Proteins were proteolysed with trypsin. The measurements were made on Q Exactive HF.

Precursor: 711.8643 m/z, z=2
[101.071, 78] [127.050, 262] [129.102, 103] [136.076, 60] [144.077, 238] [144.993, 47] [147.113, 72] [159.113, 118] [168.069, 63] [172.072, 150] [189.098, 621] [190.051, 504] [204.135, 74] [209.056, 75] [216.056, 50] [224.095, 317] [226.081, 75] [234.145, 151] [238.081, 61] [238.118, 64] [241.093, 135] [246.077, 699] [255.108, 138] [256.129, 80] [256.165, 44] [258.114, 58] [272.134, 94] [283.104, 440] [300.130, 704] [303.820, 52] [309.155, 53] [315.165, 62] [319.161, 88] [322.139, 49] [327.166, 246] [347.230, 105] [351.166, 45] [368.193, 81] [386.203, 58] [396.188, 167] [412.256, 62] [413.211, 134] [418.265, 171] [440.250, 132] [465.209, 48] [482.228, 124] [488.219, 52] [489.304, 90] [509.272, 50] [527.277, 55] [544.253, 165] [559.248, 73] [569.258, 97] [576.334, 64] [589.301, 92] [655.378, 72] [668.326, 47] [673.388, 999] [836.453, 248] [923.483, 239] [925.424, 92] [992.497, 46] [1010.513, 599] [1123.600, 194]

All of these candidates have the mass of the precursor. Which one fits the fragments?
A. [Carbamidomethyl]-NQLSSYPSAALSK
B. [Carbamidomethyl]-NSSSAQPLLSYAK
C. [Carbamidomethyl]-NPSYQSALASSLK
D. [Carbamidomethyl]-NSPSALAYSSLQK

A = [Carbamidomethyl]-NQLSSYPSAALSK. Matches among the b and y ions: 14 for A, 2 for B, 3 for C and 2 for D.

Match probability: 85%
Identified fragments: Imm-Q at 101.071; y(1)-18 at 129.102; Imm-Y at 136.076; a(1) at 144.077; y(1) at 147.113; b(1) at 172.072; y(2) at 234.145; int PSA-18 at 238.118; int PSA at 256.129; int AAL at 256.165; a(2) at 272.134; b(2)-17 at 283.104; b(2) at 300.130; int PSAA at 327.166; y(3) at 347.230; b(3)-17 at 396.188; b(3) at 413.211; y(4) at 418.265; int PSAAL at 440.250; y(5) at 489.304; y(6) at 576.334; y(7)-18 at 655.378; y(7) at 673.388; y(8) at 836.453; y(9) at 923.483; y(10)-18 at 992.497; y(10) at 1010.513; y(11) at 1123.600